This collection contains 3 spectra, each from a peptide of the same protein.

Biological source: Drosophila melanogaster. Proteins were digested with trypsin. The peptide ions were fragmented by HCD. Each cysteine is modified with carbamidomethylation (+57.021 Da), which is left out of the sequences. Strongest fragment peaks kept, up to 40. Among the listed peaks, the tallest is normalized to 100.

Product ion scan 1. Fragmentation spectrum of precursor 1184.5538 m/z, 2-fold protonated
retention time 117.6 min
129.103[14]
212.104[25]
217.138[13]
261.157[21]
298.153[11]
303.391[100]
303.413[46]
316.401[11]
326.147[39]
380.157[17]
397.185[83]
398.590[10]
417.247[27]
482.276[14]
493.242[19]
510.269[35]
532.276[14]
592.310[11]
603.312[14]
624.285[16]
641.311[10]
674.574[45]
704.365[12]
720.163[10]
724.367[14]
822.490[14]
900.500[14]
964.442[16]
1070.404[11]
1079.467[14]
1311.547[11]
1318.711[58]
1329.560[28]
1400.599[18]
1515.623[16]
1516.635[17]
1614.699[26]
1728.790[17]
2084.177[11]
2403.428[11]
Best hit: MLPNNAIVDASYDEMTADGVNK 99%
Fragment matches:
mz,ion
129.103,y1-H2O+
217.138,a2+
261.157,y2+
326.147,int(PNN)
397.185,int(PNNA)
417.247,y4+
510.269,int(PNNAI)
532.276,y5+
603.312,y6+
624.285,b6-NH3+
641.311,b6+
704.365,y7+
964.442,y9+
1079.467,y10+
1311.547,y12-H2O+
1329.560,y12+
1400.599,y13+
1515.623,y14+
1516.635,y14+ M+1
1614.699,y15+

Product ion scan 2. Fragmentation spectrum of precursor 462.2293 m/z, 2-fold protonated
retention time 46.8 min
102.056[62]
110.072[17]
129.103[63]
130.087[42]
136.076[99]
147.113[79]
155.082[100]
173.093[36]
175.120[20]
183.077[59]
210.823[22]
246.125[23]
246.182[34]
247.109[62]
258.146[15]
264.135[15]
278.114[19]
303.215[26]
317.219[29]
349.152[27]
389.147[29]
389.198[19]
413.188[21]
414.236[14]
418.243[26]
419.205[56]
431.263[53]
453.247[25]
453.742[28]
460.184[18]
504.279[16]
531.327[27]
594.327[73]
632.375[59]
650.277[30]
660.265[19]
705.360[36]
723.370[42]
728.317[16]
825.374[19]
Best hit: EAEYNAVK 99%
Fragment matches:
mz,ion
102.056,a1+
129.103,y1-H2O+
130.087,y1-NH3+
136.076,immonium Y
147.113,y1+
173.093,a2+
183.077,b2-H2O+
246.182,y2+
278.114,int(YN)
317.219,y3+
349.152,int(YNA)
389.198,y7-NH3++
414.236,y4-NH3+
431.263,y4+
594.327,y5+
660.265,b6-H2O+
705.360,y6-H2O+
723.370,y6+

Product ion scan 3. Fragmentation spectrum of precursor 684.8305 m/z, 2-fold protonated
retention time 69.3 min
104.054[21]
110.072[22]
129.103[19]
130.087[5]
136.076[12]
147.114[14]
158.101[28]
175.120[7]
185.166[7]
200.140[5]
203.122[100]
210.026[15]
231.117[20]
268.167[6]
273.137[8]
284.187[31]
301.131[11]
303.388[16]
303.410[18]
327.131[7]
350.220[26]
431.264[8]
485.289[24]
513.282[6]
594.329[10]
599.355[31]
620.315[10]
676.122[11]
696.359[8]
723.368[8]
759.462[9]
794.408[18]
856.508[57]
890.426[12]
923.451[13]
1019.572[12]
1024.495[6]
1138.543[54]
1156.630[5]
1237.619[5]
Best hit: MVGGTEAEYNAVK 99%
Fragment matches:
mz,ion
104.054,immonium M
129.103,y1-H2O+
130.087,y1-NH3+
136.076,immonium Y
147.114,y1+
203.122,a2+
231.117,b2+
431.264,y4+
594.329,y5+
723.368,y6+
794.408,y7+
923.451,y8+
1024.495,y9+
1138.543,y11+
1237.619,y12+

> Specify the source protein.
3-hydroxyisobutyrate dehydrogenase, mitochondrial (Hibadh, Q9V8M5).

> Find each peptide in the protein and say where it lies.
MLPNNAIVDASYDEMTADGVNK (91-112), MVGGTEAEYNAVK (161-173), EAEYNAVK (166-173).

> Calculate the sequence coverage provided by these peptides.
The protein has 324 residues and they cover 35 of them (11%).